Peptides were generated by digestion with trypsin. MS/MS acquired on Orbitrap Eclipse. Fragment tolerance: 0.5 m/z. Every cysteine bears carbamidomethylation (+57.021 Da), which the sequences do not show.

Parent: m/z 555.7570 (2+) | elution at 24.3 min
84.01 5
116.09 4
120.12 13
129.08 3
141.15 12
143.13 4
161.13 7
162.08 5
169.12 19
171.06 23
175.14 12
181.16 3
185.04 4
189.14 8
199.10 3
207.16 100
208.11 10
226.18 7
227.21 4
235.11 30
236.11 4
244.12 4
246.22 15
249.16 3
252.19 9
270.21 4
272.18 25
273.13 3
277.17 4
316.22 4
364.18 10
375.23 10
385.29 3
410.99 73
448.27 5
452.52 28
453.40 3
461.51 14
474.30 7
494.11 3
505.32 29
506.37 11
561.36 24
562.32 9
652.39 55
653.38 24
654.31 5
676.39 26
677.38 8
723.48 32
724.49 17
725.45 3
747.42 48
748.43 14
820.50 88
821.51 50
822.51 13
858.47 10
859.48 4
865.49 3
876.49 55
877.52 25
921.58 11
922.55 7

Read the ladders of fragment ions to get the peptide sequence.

The precursor at m/z 555.7570, charge 2+, has a neutral mass of 1109.499 Da.

y ladder as read from the C-terminus, with water plus a proton (19.018) as the base:
y1 175.14: +156.12 = R
y2 246.22: +71.08 = A
y3 375.23: +129.01 = E
y4 474.30: +99.07 = V
y5 561.36: +87.06 = S
y6 676.39: +115.03 = D
y7 747.42: +71.03 = A
y8 876.49: +129.07 = E
Taking the last y ion from MH+ leaves 234.02 = a gap (could be A + Y, or F + S, or H + P, or M(+15.99) + S, in either order)

b-ion ladder, read starting at the N-terminus, from a single proton (1.007):
b2 235.11: +234.10 = a gap (could be A + Y, or F + S, or H + P, or M(+15.99) + S, in either order)
b3 364.18: +129.07 = E
b? 865.49: +501.31 = a gap, left open
Last b ion to whole peptide (MH+, less water): 227.01 = a gap (could be A + R, or K/Q + V, or L/I + N, in either order)

Result: <234.10>EADSVEAR, incomplete where a mass is shown.

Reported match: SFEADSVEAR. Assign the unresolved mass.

SF weighs 234.100, for the gap of 234.10.
Total: 1109.499 Da calculated, 1109.499 Da from the precursor.

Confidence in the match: 99%
What each peak is: 175.14: y1 +R | 246.22: y2 +A | 375.23: y3 +E | 474.30: y4 +V | 561.36: y5 +S | 676.39: y6 +D | 747.42: y7 +A | 876.49: y8 +E | 235.11: b2 +SF | 364.18: b3 +E | 865.49: b8 | 272.18: y5-18^2 | 858.47: y8-18 | 207.16: a2 | 120.12: immonium F | 562.32: y5 iso1 | 677.38: y6 iso1 | 748.43: y7 iso1 | 877.52: y8 iso1